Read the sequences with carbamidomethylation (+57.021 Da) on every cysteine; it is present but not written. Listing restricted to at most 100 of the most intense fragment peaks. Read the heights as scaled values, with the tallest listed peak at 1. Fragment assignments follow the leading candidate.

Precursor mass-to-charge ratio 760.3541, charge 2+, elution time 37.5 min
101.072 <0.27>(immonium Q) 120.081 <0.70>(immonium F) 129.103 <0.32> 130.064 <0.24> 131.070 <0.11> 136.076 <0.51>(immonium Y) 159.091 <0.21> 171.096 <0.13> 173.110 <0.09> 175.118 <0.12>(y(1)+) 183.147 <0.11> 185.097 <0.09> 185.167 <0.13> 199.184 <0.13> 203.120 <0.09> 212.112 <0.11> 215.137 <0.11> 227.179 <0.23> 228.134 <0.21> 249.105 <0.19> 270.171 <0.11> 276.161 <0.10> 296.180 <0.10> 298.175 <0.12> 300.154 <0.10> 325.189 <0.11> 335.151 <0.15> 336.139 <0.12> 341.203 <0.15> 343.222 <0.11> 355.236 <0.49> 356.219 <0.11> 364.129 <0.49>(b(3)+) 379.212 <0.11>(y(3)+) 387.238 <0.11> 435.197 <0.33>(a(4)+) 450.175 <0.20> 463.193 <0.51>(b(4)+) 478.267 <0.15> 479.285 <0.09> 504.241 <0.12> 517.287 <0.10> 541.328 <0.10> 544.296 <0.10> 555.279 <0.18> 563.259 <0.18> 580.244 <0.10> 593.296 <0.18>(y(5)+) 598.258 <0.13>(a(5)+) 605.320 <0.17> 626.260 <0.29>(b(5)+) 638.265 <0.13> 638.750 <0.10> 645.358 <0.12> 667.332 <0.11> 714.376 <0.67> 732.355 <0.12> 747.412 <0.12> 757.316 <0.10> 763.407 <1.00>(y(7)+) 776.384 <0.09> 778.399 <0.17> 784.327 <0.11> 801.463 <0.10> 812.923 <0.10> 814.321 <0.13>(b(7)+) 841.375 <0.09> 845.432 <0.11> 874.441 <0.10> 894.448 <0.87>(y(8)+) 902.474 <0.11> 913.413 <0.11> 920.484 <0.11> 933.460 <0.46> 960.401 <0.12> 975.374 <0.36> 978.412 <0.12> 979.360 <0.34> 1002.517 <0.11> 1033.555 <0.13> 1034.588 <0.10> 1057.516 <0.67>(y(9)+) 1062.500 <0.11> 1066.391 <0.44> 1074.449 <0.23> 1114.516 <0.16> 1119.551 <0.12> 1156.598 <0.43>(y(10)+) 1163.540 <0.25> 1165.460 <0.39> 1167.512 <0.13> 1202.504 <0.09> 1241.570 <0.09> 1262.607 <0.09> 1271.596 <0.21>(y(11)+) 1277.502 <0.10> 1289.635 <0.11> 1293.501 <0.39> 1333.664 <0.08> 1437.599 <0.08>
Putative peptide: [Gln->pyro-Glu]-QHDVYMGIDVFGR, 99%
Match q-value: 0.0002; Taxon: Cucumis melo; Precursor neutral mass: 1518.694 Da; Residues the ladder does not order: Q1-H2, D9-V10, F11-G12

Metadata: The analysed material came from Cucumis melo var. momordica. Sample details: material: phloem sap extracellular vesicles. Proteins were subjected to digestion with trypsin. Spectra were acquired on TripleTOF 5600.